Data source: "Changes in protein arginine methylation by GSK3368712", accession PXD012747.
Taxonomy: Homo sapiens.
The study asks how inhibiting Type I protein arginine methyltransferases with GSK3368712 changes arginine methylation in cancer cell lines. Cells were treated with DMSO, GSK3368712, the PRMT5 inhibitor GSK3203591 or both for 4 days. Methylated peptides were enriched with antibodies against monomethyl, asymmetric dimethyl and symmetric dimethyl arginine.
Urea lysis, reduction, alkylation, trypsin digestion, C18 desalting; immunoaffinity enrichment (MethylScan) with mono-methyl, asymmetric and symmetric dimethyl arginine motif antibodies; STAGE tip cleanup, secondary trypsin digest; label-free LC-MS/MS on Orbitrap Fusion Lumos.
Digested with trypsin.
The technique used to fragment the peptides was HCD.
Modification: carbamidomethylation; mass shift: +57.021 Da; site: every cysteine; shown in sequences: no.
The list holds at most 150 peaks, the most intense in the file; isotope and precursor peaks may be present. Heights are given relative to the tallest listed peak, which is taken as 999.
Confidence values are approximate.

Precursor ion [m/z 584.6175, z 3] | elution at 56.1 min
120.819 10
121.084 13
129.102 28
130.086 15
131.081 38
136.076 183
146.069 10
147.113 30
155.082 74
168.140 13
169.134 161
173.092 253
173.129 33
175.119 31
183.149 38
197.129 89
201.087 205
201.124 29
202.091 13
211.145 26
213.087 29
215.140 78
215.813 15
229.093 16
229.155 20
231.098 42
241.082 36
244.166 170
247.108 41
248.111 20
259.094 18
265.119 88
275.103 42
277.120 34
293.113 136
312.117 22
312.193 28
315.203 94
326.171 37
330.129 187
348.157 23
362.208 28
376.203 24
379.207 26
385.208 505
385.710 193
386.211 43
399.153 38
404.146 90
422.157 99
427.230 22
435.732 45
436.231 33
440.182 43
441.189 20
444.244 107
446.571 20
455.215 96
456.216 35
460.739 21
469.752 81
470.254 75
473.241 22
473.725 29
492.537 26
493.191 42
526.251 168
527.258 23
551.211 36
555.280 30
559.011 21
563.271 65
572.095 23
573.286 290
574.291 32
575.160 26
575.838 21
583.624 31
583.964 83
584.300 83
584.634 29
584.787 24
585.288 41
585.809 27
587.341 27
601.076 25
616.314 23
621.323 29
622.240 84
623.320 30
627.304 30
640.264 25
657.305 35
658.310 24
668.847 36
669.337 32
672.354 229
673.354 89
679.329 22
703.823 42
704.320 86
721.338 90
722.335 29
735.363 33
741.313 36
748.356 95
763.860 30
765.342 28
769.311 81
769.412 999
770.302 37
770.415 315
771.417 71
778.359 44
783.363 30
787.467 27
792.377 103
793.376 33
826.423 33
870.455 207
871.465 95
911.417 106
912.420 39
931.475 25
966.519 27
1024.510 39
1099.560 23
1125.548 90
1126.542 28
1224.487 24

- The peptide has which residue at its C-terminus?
  Residue: lysine (K).

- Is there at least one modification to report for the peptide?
  No, there is none to report.

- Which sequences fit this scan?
  AEEYEFLTPVEEAPK
Confidence: 99%
Other candidates: none in contention

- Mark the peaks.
  769.412 = y7 | 385.208 = y7^2+ | 770.415 = y7 isotope | 573.286 = y5 | 173.092 = a2 | 672.354 = y6 | 870.455 = y8 | 201.087 = b2 | 385.710 = y7^2+ isotope | 330.129 = b3 | 136.076 = imm. Y | 244.166 = y2 | 526.251 = internal PVEEA | 169.134 = internal PV-CO | 293.113 = internal EY | 444.244 = y4 | 422.157 = internal EEY | 455.215 = internal PVEE | 871.465 = y8 isotope | 315.203 = y3 | 404.146 = internal EEY-H2O | 673.354 = y6 isotope | 197.129 = internal PV | 265.119 = internal EY-CO | 622.240 = b5 | 769.311 = b6 | 215.140 = internal LT | 771.417 = y7 2nd isotope | 435.732 = y8^2+ | 440.182 = internal YEF | 386.211 = y7^2+ 2nd isotope | 231.098 = internal EE-CO | 493.191 = b4 | 275.103 = internal EY-H2O | 326.171 = internal PVE | 741.313 = a6 | 241.082 = internal EE-H2O | 456.216 = internal PVEE isotope | 277.120 = internal EF | 436.231 = y8^2+ isotope | 574.291 = y5 isotope | 555.280 = y5-H2O | 147.113 = y1 | 621.323 = y11-H2O^2+ | 362.208 = internal FLT | 312.193 = internal LTP | 129.102 = y1-H2O | 966.519 = y9-NH3 | 376.203 = y7-H2O^2+ | 527.258 = internal PVEEA isotope | 312.117 = b3-H2O | 441.189 = internal YEF isotope | 259.094 = internal EE | 130.086 = y1-NH3 | 202.091 = b2 isotope